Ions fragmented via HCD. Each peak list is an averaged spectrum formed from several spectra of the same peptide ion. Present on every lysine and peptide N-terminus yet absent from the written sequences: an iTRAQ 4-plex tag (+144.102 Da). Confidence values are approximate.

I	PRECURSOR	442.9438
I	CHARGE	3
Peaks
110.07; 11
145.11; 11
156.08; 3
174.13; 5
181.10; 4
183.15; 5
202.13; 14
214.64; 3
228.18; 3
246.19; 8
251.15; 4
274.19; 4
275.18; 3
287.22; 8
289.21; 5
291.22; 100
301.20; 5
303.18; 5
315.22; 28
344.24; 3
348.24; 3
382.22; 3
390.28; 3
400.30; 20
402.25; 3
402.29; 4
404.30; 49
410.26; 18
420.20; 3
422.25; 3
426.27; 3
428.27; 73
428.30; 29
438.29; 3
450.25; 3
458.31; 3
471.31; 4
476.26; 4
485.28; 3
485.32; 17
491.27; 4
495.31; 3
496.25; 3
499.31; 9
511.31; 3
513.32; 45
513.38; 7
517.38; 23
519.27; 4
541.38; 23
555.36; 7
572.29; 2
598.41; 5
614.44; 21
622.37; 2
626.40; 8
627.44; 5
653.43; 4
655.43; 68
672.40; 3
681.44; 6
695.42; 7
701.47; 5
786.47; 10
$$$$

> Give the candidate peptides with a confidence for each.
GLLINMIHK
Confidence in the match: 99%

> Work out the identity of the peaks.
[(291.22, "y1"), (428.27, "y2"), (655.43, "b5"), (428.30, "b3"), (315.22, "b2"), (541.38, "b4"), (400.30, "a3"), (410.26, "y2-H2O"), (202.13, "b1"), (110.07, "imm(H)"), (145.11, "cleaved tag"), (786.47, "b6"), (287.22, "a2"), (513.38, "a4"), (627.44, "a5"), (174.13, "a1"), (274.19, "y1-NH3"), (251.15, "int. IH"), (672.40, "y4"), (214.64, "y2 2+")]